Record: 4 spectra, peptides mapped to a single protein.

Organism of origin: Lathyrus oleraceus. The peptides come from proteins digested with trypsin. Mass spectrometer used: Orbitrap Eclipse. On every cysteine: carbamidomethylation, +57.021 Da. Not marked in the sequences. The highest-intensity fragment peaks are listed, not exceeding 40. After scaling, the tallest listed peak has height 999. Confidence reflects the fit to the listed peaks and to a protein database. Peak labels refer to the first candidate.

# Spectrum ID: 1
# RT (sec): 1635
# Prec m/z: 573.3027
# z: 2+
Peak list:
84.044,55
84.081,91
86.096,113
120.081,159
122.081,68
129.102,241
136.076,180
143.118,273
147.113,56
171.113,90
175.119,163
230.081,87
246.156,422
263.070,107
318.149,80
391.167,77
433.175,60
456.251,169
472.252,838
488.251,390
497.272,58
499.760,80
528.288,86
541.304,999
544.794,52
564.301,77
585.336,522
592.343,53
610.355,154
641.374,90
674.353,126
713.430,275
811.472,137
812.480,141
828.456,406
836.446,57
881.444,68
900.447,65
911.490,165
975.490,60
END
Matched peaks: [(175.119, "y1"), (246.156, "y2"), (472.252, "y4"), (585.336, "y5"), (713.430, "y6"), (828.456, "y7"), (975.490, "y8"), (488.251, "y8++"), (544.794, "y9++"), (171.113, "b2"), (318.149, "b3"), (433.175, "b4"), (674.353, "b6"), (900.447, "b8"), (911.490, "y8-CH4SO"), (456.251, "y8-CH4SO++"), (497.272, "b5-CH4SO"), (610.355, "b6-CH4SO"), (836.446, "b8-CH4SO"), (143.118, "a2"), (541.304, "precursor-CH4SO++"), (564.301, "precursor-H2O++"), (263.070, "internal-M(+15.99)D"), (391.167, "internal-M(+15.99)DK"), (84.044, "Imm-E-H2O"), (84.081, "Imm-K-NH3"), (86.096, "Imm-L/I")]
Sequence: GLM(+15.99)DKLPEAR
Match confidence: 99%

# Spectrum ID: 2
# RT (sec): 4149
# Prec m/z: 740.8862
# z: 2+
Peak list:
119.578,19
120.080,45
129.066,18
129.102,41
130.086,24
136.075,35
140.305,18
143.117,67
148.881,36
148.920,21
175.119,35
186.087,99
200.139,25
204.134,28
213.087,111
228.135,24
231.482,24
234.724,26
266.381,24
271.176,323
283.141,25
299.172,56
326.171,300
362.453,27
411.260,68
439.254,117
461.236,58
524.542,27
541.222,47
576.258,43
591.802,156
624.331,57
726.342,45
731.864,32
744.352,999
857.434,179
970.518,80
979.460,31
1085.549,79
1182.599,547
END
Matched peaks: [(204.134, "y2"), (461.236, "y4"), (576.258, "y5"), (744.352, "y7"), (857.434, "y8"), (970.518, "y9"), (1085.549, "y10"), (1182.599, "y11"), (591.802, "y11++"), (129.066, "b2"), (186.087, "b3"), (299.172, "b4"), (624.331, "b7"), (129.102, "y1-H2O"), (130.086, "y1-NH3"), (726.342, "y7-H2O"), (271.176, "a4"), (213.087, "internal-PD"), (228.135, "internal-GGI"), (326.171, "internal-IPD"), (439.254, "internal-IPDI"), (541.222, "internal-PADQE")]
Sequence: AGGIPDIIPADQEGK
Match confidence: 99%

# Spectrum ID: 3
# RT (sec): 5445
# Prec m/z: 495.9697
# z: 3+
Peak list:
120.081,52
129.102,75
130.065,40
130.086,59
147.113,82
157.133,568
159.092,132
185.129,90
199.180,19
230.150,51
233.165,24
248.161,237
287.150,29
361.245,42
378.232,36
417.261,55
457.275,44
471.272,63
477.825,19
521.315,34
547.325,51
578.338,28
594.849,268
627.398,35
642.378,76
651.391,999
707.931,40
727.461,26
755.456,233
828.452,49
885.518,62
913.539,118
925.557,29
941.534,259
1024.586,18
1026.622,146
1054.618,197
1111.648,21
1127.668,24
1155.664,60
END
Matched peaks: [(147.113, "y1"), (248.161, "y2"), (361.245, "y3"), (547.325, "y4"), (885.518, "y7"), (521.315, "y8++"), (594.849, "y9++"), (651.391, "y10++"), (707.931, "y11++"), (185.129, "b2"), (129.102, "y1-H2O"), (130.086, "y1-NH3"), (230.150, "y2-H2O"), (1024.586, "y8-NH3"), (157.133, "a2"), (417.261, "internal-LFR"), (120.081, "Imm-F"), (159.092, "Imm-W")]
Sequence: AILFRPLQWITK
Match confidence: 99%

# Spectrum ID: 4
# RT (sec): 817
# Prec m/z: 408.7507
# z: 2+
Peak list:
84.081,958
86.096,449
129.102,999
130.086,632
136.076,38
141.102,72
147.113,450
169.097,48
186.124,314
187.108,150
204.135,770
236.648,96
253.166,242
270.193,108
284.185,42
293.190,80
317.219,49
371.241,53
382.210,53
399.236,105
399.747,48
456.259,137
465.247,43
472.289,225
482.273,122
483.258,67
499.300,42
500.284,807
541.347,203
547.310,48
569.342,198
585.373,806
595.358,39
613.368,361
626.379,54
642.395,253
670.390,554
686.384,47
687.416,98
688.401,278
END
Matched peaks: [(147.113, "y1"), (204.135, "y2"), (317.219, "y3"), (547.310, "y5"), (270.193, "b2"), (399.236, "b3"), (500.284, "b4"), (613.368, "b5"), (670.390, "b6"), (129.102, "y1-H2O"), (130.086, "y1-NH3"), (186.124, "y2-H2O"), (187.108, "y2-NH3"), (686.384, "y6-NH3"), (253.166, "b2-NH3"), (382.210, "b3-NH3"), (482.273, "b4-H2O"), (483.258, "b4-NH3"), (595.358, "b5-H2O"), (371.241, "a3"), (472.289, "a4"), (585.373, "a5"), (642.395, "a6"), (399.747, "precursor-H2O++"), (84.081, "Imm-K-NH3"), (86.096, "Imm-L/I")]
Sequence: LRETIGK
Match confidence: 99%

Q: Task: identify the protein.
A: Sulfoquinovosyl transferase sqd2 (KIW84_034248, A0A9D4XY39, Pisum sativum).

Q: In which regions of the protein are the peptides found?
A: GLMDKLPEAR (328-337), AGGIPDIIPADQEGK (408-422), LRETIGK (448-454), AILFRPLQWITK (489-500).

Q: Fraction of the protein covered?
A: 9% of the protein: 44 of 511 residues.